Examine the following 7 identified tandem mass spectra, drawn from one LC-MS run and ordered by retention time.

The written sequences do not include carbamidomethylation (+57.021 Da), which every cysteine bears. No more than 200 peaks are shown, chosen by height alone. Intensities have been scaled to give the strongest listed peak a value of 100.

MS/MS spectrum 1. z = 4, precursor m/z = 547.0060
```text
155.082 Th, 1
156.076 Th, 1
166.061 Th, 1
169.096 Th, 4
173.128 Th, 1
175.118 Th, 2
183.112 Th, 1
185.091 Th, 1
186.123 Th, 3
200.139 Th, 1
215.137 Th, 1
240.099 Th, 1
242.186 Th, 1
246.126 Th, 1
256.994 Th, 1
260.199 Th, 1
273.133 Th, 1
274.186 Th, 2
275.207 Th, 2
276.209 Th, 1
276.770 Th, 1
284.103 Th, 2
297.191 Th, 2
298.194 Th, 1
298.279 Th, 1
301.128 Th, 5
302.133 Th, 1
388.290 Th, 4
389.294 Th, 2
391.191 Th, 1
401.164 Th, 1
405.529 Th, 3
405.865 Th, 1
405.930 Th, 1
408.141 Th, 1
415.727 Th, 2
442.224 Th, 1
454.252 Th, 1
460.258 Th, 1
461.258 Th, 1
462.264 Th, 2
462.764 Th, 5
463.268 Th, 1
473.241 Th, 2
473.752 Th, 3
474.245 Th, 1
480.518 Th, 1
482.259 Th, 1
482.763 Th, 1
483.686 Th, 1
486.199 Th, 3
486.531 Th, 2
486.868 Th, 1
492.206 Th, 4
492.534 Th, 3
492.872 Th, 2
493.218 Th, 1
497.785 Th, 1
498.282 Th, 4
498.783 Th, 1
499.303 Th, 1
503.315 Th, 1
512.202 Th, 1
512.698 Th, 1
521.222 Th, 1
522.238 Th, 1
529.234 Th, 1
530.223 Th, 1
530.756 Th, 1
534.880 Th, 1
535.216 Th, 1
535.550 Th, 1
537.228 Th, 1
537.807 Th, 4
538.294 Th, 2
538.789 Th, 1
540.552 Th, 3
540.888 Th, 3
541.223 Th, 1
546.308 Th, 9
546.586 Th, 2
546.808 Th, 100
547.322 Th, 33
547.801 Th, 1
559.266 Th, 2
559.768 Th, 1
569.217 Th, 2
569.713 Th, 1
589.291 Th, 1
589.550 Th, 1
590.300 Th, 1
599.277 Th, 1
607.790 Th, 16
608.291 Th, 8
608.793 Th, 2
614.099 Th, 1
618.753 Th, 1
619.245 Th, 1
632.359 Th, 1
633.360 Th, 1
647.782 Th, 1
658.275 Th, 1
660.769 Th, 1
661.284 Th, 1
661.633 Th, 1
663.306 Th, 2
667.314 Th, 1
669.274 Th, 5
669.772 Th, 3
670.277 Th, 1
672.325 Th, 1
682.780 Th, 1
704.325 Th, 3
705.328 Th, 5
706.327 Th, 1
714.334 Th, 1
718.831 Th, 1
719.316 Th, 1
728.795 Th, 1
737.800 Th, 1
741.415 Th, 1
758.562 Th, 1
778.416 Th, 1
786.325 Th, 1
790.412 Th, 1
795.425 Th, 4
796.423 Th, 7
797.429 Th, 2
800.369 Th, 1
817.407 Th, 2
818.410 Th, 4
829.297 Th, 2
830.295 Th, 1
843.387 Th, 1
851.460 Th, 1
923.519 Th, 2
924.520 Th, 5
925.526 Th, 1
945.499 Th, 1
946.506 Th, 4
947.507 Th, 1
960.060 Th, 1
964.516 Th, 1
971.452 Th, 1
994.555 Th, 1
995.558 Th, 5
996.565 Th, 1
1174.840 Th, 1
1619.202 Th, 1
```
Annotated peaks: y1 +R at 175.12, y4 +APR at 499.30, y7++ +TTE at 415.73, y8++ +D at 473.24, y9++ +D at 530.76, y10++ +G at 559.27, y11++ +P at 607.79, y11+++ at 405.53, y14++ +QEQ at 800.37, y18+++ at 667.31, b2 +GK at 186.12, b7 at 714.33, b8 +E at 843.39, b9 +Q at 971.45, y9-NH3++ at 522.24, y11-NH3++ at 599.28, y12-NH3++ at 663.31, b2-NH3 at 169.10, b13-H2O++ at 669.27, int(TEA) at 302.13, int(PSTD) at 401.16, y11+++ isotope at 405.87, y10++ isotope at 559.77, y11++ isotope at 608.29, y11++ 2nd isotope at 608.79, b13-H2O++ isotope at 669.77, b13-H2O++ 2nd isotope at 670.28
Possible peptides:
  GKPSTDQEQPGDDTTEAPRR | 99%
Modified residues: none; Observed mass: 2183.995 Da

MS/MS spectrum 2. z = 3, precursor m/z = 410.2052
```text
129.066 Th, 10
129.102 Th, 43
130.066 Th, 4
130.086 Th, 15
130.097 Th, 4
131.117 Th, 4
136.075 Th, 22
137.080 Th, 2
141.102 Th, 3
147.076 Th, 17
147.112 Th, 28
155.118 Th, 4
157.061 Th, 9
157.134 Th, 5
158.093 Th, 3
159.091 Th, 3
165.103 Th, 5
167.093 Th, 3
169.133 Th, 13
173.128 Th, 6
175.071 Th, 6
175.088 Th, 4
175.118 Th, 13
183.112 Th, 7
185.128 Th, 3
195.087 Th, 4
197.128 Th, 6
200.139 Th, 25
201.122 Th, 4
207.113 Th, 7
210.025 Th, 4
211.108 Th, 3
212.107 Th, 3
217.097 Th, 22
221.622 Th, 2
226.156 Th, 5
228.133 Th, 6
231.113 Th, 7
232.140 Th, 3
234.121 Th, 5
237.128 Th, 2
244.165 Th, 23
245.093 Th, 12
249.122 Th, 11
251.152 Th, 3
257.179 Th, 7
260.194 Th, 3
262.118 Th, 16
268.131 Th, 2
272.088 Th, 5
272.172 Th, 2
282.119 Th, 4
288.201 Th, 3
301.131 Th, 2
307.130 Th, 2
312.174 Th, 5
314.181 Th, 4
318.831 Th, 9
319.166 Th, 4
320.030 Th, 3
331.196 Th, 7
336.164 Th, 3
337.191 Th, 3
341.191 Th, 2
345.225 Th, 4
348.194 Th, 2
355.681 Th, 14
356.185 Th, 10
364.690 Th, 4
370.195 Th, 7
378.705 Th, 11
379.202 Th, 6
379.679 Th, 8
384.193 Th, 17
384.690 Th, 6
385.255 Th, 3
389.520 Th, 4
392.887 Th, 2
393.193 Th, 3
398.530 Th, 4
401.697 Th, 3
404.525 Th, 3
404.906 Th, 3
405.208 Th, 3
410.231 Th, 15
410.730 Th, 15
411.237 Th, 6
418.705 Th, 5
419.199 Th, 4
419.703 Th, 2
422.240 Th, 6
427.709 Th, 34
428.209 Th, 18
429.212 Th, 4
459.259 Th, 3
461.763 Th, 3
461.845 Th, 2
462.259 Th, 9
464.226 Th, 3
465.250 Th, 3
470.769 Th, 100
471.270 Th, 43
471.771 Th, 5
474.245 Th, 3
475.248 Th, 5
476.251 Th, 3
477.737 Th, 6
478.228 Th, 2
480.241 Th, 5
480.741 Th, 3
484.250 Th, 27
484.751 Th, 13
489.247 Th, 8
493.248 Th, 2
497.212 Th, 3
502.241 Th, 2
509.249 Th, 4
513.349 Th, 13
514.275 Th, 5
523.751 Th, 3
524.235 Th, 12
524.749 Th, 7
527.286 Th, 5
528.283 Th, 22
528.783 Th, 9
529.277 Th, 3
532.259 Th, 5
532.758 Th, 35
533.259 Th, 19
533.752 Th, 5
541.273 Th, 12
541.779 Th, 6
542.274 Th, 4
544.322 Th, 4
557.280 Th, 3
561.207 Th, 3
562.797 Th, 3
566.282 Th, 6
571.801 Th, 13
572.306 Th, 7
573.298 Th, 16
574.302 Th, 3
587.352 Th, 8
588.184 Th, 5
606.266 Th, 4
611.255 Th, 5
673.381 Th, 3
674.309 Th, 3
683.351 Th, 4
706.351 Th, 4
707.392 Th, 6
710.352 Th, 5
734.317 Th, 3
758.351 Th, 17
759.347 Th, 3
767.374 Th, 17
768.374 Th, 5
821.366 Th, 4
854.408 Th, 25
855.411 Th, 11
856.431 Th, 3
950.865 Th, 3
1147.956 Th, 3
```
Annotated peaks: y1 +K at 147.11, y2 +P at 244.17, y3 +S at 331.20, y4 +Q at 459.26, y5 +N at 573.30, y6 +H at 710.35, y6++ at 355.68, y7 +G at 767.37, y7++ at 384.19, y8 +S at 854.41, y8++ at 427.71, y9++ +L at 484.25, y10++ +N at 541.27, b2 +FN at 262.12, y1-H2O at 129.10, y1-NH3 at 130.09, y2-H2O at 226.16, y8-H2O++ at 418.71, y8-NH3++ at 419.20, y9-H2O++ at 475.25, y10-NH3++ at 532.76, b2-NH3 at 245.09, a2 at 234.12, int(SGH) at 282.12, y6++ isotope at 356.19, y7++ isotope at 384.69, y8-NH3++ isotope at 419.70, y8++ isotope at 428.21, y9++ isotope at 484.75, y10-NH3++ isotope at 533.26, y10++ isotope at 541.78, y5 isotope at 574.30, y7 isotope at 768.37, y8 isotope at 855.41
Possible peptides:
  FNLSGHNQSPK | 99%
Modified residues: none; Observed mass: 1227.594 Da

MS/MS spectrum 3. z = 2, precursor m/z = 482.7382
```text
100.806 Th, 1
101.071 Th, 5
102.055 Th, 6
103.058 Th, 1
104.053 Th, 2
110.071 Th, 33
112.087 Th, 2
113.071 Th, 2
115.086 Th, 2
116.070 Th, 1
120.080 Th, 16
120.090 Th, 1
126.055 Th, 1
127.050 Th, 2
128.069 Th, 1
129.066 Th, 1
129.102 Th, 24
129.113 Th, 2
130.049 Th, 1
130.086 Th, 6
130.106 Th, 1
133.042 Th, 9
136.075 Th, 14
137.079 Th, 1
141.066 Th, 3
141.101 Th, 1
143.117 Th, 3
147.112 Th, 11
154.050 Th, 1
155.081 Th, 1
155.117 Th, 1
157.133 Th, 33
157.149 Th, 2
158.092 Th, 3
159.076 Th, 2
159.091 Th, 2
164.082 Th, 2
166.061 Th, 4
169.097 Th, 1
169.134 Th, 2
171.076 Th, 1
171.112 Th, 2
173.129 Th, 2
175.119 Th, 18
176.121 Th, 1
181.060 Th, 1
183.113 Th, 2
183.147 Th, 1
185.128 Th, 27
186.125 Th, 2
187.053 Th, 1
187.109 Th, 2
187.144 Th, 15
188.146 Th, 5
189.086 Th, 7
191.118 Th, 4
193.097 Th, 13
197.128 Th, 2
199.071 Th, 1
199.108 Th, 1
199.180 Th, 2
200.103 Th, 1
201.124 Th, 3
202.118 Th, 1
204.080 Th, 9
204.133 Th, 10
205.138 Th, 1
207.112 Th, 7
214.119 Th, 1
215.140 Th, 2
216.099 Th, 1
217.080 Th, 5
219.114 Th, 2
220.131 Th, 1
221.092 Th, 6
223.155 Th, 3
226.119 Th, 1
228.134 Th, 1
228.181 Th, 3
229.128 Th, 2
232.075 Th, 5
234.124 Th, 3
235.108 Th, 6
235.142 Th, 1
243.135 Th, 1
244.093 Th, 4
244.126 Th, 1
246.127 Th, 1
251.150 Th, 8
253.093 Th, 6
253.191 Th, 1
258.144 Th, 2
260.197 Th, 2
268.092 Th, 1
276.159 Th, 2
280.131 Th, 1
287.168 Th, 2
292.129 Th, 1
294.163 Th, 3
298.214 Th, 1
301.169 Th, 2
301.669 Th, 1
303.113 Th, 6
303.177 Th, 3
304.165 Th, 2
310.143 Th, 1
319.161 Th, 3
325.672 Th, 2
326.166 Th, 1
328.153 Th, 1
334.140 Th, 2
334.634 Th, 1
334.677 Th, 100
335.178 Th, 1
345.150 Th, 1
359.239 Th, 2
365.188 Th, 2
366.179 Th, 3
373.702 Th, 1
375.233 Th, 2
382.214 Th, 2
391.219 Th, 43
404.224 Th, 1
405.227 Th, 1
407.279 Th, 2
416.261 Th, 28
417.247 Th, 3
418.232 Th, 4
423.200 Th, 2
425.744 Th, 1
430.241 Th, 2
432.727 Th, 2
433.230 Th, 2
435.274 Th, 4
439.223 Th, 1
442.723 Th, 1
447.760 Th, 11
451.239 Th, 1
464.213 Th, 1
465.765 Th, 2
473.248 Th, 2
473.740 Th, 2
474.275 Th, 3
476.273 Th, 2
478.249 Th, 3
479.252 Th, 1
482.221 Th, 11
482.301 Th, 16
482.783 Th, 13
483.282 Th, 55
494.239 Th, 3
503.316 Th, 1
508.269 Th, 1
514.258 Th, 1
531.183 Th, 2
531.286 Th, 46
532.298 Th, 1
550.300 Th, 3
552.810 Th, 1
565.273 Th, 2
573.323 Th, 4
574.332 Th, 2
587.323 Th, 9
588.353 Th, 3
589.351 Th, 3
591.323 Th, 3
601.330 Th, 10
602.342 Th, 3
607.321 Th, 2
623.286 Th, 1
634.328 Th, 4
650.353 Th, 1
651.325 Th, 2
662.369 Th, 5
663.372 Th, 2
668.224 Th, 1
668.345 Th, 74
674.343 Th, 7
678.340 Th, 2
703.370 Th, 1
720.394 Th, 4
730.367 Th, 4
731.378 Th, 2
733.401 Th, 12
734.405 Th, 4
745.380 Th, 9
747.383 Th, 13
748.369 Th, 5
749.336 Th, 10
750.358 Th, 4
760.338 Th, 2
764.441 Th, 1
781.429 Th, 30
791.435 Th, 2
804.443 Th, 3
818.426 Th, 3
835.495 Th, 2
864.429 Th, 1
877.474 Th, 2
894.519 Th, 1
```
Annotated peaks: y1 +R at 175.12, y4 +MAT at 478.25, y5 +L at 591.32, y6 +A at 662.37, y7 +A at 733.40, y8 +A at 804.44, b2 +CA at 232.08, b3 +A at 303.11, y1-NH3 at 158.09, y5-H2O at 573.32, y5-H2O++ at 287.17, a1 at 133.04, a2 at 204.08, precursor-H2O++ at 473.74, M immonium at 104.05, R-NH3 immonium at 112.09, R immonium at 129.11, y1 isotope at 176.12, y4 isotope at 479.25, y5-H2O isotope at 574.33, y6 isotope at 663.37, y7 isotope at 734.41
Possible peptides:
  CAAALMATR | 90%
Modified residues: only the fixed ones; Observed mass: 963.462 Da

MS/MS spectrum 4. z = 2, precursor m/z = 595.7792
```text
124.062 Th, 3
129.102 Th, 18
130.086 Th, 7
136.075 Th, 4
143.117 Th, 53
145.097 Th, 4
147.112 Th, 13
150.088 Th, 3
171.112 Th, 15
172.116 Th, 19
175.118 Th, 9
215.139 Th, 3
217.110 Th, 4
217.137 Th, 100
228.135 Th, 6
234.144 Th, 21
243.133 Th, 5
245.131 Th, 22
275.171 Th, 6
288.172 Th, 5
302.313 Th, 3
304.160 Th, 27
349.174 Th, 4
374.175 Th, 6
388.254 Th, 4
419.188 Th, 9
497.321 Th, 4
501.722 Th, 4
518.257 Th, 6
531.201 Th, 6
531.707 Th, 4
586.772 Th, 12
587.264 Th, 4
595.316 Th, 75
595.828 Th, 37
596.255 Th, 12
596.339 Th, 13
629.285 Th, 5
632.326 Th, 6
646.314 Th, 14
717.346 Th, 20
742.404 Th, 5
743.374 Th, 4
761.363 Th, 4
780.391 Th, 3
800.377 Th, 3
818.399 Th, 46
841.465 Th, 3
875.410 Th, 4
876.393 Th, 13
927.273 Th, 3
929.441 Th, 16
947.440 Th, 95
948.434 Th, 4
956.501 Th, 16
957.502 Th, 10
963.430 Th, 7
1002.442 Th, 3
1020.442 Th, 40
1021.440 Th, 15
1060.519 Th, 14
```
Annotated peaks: y1 +K at 147.11, y2 +Q at 275.17, y3 +L at 388.25, y5 +DE at 632.33, y6 +E at 761.36, y7 +D at 876.39, y8 +S at 963.43, y9 +G at 1020.44, b2 +GL at 171.11, b3 +G at 228.14, y1-H2O at 129.10, y1-NH3 at 130.09, y9-H2O at 1002.44, y9-H2O++ at 501.72, a2 at 143.12, precursor-H2O++ at 586.77, precursor-NH3++ at 587.26, y9 isotope at 1021.44
Possible peptides:
  GLGSDEDELQK | 99%
Modified residues: none; Observed mass: 1189.544 Da

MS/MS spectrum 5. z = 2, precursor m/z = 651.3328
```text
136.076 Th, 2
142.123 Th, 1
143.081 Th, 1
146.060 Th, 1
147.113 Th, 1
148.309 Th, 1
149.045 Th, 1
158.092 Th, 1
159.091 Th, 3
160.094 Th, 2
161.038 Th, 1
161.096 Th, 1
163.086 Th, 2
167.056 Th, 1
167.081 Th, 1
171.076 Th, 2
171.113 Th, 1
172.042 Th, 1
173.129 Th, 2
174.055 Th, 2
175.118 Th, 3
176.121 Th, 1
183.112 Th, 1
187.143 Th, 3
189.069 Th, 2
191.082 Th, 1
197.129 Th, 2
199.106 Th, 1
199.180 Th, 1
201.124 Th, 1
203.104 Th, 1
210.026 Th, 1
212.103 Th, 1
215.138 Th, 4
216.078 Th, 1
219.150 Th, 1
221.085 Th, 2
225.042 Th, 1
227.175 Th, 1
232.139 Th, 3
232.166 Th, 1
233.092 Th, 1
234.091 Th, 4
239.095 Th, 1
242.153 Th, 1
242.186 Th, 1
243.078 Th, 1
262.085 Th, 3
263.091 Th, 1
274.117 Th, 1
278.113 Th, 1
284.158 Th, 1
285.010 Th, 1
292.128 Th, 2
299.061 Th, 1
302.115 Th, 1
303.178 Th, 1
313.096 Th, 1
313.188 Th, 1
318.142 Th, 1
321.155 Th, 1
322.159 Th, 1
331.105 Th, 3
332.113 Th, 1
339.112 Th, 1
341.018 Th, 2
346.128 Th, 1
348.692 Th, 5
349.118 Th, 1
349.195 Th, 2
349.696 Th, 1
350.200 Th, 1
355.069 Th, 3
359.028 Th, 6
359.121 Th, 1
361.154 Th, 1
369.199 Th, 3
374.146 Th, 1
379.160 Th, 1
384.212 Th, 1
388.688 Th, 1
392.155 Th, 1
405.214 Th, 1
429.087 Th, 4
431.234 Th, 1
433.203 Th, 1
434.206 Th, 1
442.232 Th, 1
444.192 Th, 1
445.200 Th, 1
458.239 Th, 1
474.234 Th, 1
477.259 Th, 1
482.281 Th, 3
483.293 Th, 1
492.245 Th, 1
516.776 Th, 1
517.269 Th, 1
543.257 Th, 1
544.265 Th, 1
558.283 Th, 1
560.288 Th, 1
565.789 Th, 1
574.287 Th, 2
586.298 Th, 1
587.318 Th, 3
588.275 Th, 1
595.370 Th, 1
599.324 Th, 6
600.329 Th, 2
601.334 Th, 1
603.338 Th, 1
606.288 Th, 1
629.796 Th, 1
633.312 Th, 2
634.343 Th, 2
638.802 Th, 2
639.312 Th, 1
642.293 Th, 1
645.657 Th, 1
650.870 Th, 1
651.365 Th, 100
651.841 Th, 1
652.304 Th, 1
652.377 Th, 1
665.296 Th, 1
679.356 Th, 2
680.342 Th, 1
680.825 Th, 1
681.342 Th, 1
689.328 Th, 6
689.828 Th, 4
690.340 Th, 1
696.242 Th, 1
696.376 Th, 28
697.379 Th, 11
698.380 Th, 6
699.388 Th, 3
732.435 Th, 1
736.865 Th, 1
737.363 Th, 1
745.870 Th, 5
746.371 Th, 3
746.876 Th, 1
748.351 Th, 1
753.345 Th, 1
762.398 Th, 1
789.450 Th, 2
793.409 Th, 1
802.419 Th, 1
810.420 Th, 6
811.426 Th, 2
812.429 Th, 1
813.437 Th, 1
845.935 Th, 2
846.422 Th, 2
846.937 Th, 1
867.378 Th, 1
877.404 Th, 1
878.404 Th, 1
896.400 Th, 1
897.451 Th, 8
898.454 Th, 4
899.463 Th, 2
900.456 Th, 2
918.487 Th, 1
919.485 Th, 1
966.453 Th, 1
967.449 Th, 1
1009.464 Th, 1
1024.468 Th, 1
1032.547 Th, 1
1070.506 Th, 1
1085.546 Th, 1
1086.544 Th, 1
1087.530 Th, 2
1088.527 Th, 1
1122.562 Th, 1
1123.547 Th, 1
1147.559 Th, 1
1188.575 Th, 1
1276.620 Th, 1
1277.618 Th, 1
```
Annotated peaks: y1 +R at 175.12, y2 +Q at 303.18, y3 +Q at 431.23, y6 +LHE at 810.42, y7 +S at 897.45, b3 +EKF at 405.21, b4 +S at 492.25, y1-NH3 at 158.09, y4-NH3 at 543.26, b4-H2O at 474.23, b5-H2O at 587.32, y1 isotope at 176.12, y4-NH3 isotope at 544.27, y6 isotope at 811.43, y6 2nd isotope at 812.43, y7 isotope at 898.45, y7 2nd isotope at 899.46
Possible peptides:
  EKFSLHEQQR | 90%
Modified residues: none; Observed mass: 1300.651 Da

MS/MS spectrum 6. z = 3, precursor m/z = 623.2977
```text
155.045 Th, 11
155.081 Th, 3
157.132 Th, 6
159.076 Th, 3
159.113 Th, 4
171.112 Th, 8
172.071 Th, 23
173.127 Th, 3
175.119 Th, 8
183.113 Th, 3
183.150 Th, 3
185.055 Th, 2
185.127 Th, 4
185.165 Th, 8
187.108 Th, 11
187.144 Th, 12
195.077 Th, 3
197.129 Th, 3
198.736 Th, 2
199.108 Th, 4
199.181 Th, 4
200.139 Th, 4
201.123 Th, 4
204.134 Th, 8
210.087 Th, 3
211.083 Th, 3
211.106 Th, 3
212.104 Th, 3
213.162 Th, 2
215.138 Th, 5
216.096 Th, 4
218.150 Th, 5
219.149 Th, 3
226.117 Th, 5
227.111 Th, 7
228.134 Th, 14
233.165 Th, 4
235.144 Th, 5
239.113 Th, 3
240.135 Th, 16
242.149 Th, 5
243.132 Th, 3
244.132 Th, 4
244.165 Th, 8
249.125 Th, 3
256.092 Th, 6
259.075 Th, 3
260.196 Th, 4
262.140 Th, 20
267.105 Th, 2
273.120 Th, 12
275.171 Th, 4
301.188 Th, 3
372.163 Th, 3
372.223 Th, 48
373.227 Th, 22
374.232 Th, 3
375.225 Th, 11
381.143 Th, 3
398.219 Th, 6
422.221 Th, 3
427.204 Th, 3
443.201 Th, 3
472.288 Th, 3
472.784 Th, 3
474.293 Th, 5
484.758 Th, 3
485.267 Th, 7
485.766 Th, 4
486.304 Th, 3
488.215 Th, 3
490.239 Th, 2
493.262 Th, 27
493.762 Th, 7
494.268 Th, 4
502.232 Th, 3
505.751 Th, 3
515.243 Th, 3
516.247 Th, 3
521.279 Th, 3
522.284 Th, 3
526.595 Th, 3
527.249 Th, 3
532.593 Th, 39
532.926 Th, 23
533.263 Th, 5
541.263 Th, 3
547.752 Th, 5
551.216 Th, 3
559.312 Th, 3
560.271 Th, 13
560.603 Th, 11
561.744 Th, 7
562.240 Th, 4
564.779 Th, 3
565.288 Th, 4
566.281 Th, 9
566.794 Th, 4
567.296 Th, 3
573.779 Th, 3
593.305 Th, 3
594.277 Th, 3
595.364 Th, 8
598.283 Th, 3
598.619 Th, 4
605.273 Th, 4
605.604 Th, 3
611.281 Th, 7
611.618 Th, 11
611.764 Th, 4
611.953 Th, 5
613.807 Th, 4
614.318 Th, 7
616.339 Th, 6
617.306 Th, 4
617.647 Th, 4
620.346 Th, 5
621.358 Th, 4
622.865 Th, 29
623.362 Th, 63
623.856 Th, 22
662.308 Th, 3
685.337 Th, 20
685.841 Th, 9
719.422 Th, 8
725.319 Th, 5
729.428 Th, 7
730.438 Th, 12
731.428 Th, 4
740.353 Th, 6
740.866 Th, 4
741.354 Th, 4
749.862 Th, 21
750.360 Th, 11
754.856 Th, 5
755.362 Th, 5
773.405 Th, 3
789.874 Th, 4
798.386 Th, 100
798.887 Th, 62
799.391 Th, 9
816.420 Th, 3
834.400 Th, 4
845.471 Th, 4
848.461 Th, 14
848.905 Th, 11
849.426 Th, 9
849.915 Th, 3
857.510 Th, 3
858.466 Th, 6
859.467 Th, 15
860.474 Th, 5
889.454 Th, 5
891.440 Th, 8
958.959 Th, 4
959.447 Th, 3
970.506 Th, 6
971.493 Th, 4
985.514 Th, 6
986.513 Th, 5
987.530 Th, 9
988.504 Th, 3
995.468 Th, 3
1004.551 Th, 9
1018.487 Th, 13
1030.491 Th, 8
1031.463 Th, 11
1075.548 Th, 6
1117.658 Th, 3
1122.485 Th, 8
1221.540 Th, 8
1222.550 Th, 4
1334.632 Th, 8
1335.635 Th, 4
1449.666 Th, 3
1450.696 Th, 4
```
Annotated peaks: y2 +DK at 262.14, y3 +I at 375.23, y4 +V at 474.29, y5 +F at 621.36, y11++ at 685.34, y12++ +E at 749.86, y13++ +P at 798.39, y13+++ at 532.59, y14++ +T at 848.91, y14+++ at 566.28, b2 +GN at 172.07, b3 +T at 273.12, y2-H2O at 244.13, y8-NH3 at 995.47, y12-H2O++ at 740.87, y13-NH3++ at 789.87, b2-NH3 at 155.05, b3-NH3 at 256.09, y13+++ isotope at 532.93, y13+++ 2nd isotope at 533.26, y11++ isotope at 685.84, y12++ isotope at 750.36, y13++ isotope at 798.89, y13++ 2nd isotope at 799.39
Possible peptides:
  GNTPESNRDEFFVIDK | 99%
Modified residues: none; Observed mass: 1866.871 Da

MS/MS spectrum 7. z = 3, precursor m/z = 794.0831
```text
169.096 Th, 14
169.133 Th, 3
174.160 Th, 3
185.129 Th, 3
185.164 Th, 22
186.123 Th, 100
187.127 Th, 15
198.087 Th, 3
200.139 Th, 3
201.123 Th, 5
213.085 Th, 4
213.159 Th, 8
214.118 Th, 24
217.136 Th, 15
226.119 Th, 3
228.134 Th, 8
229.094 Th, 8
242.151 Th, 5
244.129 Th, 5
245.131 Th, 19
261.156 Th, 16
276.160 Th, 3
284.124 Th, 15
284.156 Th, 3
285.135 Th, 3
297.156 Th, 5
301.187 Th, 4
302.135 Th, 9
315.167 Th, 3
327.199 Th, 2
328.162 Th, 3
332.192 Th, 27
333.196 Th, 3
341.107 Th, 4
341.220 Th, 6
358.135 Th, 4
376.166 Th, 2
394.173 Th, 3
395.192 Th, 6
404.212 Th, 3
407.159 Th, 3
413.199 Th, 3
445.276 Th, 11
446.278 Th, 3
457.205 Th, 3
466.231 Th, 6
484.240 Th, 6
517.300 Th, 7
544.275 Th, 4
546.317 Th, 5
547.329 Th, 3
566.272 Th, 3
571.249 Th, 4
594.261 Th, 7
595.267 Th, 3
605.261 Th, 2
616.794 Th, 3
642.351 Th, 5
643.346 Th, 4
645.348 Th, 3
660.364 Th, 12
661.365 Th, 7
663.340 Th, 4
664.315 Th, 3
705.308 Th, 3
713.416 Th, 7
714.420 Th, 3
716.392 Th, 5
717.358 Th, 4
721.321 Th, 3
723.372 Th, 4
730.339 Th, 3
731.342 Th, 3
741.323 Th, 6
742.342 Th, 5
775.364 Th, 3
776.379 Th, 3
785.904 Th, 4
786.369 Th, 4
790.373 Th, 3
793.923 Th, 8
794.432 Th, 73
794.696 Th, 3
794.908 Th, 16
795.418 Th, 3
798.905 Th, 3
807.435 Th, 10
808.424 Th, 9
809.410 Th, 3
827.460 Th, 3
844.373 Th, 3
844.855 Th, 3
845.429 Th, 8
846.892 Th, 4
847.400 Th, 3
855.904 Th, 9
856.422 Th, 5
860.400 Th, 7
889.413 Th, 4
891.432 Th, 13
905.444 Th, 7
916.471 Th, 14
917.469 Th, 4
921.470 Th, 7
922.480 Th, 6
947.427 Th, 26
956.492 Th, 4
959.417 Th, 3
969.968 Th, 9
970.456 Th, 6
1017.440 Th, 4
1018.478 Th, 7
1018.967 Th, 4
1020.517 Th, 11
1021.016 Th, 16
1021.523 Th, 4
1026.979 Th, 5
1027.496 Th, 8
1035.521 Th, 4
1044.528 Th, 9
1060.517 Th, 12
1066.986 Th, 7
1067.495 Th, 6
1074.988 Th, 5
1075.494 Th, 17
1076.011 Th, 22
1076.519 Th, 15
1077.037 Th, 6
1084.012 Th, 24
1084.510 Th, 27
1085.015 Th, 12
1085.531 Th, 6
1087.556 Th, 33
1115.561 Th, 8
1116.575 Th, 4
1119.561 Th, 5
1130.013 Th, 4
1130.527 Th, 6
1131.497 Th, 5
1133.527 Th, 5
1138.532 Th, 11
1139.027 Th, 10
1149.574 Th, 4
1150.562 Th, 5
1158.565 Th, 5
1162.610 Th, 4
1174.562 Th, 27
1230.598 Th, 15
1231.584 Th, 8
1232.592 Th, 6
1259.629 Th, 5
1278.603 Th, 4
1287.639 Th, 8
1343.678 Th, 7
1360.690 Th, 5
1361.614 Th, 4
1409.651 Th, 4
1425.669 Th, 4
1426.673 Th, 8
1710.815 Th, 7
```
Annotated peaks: y3 +QEK at 404.21, y4 +L at 517.30, y6 +PV at 713.42, y7 +N at 827.46, y8 +E at 956.49, y9 +Y at 1119.56, y11 +QL at 1360.69, y13++ +HV at 798.91, y17++ at 1020.52, b2 +VL at 213.16, b3 +Q at 341.22, b8 at 921.47, y11-NH3 at 1343.68, y18-NH3++ at 1076.01, b18-NH3++ at 1044.53, a2 at 185.16, y6 isotope at 714.42, b8 isotope at 922.48, y17++ isotope at 1021.02, y17++ 2nd isotope at 1021.52, y18-NH3++ isotope at 1076.52
Possible peptides:
  VLQSNIEHVQLYENPVLQEK | 90%
Modified residues: none; Observed mass: 2379.227 Da
Further peaks fit a co-eluting peptide: NVNNEVHFFENNNFNTIANK [z=3] - b2 at 214.12, y2 at 261.16, b3 at 328.16, y3 at 332.19, y4 at 445.28, y5 at 546.32, y6 at 660.36, y7 at 807.44, y9 at 1035.52, y11 at 1278.60, y12 at 1425.67

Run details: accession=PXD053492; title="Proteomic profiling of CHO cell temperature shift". Species sampled: Cricetulus griseus. Peptides were generated by digestion with trypsin. Instrument = Orbitrap Eclipse; fragmentation = HCD.